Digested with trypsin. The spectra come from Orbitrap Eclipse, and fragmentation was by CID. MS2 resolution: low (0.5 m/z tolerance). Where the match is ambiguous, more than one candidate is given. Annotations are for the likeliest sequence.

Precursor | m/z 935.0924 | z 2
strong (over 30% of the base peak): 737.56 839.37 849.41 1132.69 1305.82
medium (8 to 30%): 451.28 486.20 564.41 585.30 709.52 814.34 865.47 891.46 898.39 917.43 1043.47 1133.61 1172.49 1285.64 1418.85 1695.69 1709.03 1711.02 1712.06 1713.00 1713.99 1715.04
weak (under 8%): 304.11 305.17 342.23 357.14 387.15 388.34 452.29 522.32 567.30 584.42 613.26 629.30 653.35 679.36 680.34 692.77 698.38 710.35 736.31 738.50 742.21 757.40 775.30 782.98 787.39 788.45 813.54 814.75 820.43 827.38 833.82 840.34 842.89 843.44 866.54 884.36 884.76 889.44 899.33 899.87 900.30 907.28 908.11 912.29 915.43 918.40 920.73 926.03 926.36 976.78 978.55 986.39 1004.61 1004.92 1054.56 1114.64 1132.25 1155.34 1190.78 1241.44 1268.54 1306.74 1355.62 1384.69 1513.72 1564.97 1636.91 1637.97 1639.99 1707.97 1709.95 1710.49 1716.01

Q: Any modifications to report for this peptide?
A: Yes, the peptide is modified: a TMTpro tag on the N-terminus, a TMTpro tag on K1 and a TMTpro tag on K8.

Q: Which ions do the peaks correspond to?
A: {"451.28": "y1 +K(tmtpro)", "564.41": "y2 +L", "679.36": "y3 +D", "865.47": "y4 +W", "978.55": "y5 +I", "1132.69": "y7 +PG", "737.56": "b1 +(tmtpro)-K(tmtpro)", "891.46": "b3 +PG", "1004.61": "b4 +I", "1190.78": "b5 +W", "1305.82": "b6 +D", "1418.85": "b7 +L", "1114.64": "y7-H2O", "709.52": "a1", "452.29": "y1 M+1", "680.34": "y3 M+1", "738.50": "b1 M+1", "866.54": "y4 M+1", "1133.61": "y7 M+1", "1306.74": "b6 M+1"}

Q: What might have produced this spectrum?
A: (tmtpro)-K(tmtpro)PGIWDLK(tmtpro)
Est. probability: 0.99

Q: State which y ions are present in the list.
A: y1, y2, y3, y4, y5 and y7.